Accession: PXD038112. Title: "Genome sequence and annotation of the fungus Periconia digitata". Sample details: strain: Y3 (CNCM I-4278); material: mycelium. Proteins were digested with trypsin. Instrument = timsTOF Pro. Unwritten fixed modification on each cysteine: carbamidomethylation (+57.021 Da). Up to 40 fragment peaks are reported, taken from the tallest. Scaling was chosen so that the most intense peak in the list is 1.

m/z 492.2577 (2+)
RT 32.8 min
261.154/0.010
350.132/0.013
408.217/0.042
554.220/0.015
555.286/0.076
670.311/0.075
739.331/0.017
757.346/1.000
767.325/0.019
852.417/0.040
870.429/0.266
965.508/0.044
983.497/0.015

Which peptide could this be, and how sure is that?
LLSDFFGGK (prob. 99%)

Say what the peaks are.
* 261.15 = y3
* 350.13 = internal SDF
* 408.22 = y4
* 555.29 = y5
* 670.31 = y6
* 739.33 = y7-H2O
* 757.35 = y7
* 852.42 = y8-H2O
* 870.43 = y8

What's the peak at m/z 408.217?
Ion y4 is the peak at m/z 408.217: the last 4 residues (FGGK), charge 1+.

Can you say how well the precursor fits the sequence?
Taking 492.2635 as the calculated m/z, the error equals -11.7 ppm.

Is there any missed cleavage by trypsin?
There are none.

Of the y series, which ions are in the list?
y3, y4, y5, y6, y7 and y8.